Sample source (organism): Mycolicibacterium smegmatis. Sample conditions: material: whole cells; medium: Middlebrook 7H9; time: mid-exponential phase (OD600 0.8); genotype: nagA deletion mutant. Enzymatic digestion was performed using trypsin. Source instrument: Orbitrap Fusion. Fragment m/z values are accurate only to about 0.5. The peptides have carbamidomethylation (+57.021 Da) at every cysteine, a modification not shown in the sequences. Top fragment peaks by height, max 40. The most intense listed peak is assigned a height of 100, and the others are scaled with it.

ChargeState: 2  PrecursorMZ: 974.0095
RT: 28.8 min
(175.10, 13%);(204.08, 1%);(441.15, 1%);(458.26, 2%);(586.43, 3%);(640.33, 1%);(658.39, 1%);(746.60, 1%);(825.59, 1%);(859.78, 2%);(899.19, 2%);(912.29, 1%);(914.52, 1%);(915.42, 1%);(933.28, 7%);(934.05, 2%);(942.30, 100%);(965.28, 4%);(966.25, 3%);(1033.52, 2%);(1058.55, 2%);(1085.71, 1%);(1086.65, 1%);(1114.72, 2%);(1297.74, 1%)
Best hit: LVSAIAGGRPM(+15.99)YEKPADR (uncertain)
Ion assignments: 175.10 = y_1 | 965.28 = precursor-18^2+ | 586.43 = y_5 | 458.26 = y_4 | 825.59 = b_9